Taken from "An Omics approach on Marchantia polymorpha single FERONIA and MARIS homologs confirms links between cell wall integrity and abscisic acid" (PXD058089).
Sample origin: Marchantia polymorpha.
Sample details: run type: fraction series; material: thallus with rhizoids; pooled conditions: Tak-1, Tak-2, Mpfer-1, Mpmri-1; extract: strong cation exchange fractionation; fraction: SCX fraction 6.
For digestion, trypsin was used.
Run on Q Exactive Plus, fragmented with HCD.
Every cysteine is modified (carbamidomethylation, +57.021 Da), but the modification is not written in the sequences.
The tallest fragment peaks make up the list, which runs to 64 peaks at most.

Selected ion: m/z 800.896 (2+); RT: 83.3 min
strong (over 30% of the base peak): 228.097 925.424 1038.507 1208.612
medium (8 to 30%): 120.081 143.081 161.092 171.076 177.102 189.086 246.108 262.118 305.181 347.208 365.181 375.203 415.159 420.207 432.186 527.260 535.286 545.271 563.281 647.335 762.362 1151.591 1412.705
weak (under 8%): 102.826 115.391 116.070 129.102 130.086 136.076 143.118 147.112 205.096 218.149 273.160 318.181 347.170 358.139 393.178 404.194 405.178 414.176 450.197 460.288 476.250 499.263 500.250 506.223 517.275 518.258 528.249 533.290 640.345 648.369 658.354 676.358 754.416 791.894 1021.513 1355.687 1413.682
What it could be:
  STGFGLIYDNLDSAK: firm, 99%
Calculated mass: 1599.7781 Da; Explained intensity: 83%; Bond coverage: 13 of 14; Taxon: Marchantia polymorpha; Measured neutral mass: 1599.777 Da; Residues whose order the peaks leave open: S1-T2
Peak identities: 120.081 (F immonium), 129.102 (y1-H2O), 130.086 (y1-NH3), 136.076 (Y immonium), 147.112 (y1), 161.092 (a2), 171.076 (b2-H2O), 177.102 (internal GF-CO), 189.086 (b2), 205.096 (internal GF), 218.149 (y2), 228.097 (b3-H2O), 246.108 (b3), 262.118 (internal GFG), 305.181 (y3), 318.181 (internal FGL), 365.181 (a4), 375.203 (internal GFGL), 393.178 (b4), 420.207 (y4), 432.186 (b5-H2O), 450.197 (b5), 506.223 (internal IYDN), 533.290 (y5), 535.286 (a6), 545.271 (b6-H2O), 563.281 (b6), 647.335 (y6), 648.369 (a7), 658.354 (b7-H2O), 676.358 (b7), 762.362 (y7), 791.894 (p-H2O++), 925.424 (y8), 1038.507 (y9), 1151.591 (y10), 1208.612 (y11), 1355.687 (y12), 1412.705 (y13)